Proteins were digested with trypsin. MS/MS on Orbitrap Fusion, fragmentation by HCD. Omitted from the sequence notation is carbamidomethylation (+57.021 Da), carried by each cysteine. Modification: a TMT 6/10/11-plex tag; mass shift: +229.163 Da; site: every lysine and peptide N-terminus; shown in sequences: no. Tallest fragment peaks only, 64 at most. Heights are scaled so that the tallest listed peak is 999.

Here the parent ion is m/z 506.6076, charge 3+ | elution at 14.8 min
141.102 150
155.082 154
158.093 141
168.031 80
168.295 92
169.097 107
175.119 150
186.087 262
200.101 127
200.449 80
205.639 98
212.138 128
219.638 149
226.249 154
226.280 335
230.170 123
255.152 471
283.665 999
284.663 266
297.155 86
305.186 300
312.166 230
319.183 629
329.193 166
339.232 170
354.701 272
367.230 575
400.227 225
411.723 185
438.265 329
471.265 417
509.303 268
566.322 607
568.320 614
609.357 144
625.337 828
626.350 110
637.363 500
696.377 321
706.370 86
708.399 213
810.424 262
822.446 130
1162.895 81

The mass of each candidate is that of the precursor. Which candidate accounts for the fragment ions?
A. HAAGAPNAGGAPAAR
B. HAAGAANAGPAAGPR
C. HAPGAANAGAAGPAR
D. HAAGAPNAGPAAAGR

B, sequence HAAGAANAGPAAGPR.

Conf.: almost certain, 99%
Identified fragments: 283.665 -> b4++ | 625.337 -> y7 | 319.183 -> b5++ | 568.320 -> y6 | 566.322 -> b4 | 367.230 -> b1 | 637.363 -> b5 | 255.152 -> b3++ | 471.265 -> y5 | 438.265 -> b2 | 696.377 -> y8 | 354.701 -> b6++ | 509.303 -> b3 | 284.663 -> y6++ | 810.424 -> y9 | 186.087 -> int. AN | 312.166 -> y3-NH3 | 400.227 -> y4 | 708.399 -> b6 | 411.723 -> b7++ | 339.232 -> a1 | 329.193 -> y3 | 155.082 -> int. GP | 175.119 -> y1 | 141.102 -> int. PA-CO | 219.638 -> b2++ | 158.093 -> y1-NH3 | 822.446 -> b7 | 200.101 -> int. AAG | 230.170 -> cleaved tag | 169.097 -> int. PA | 297.155 -> int. AGPA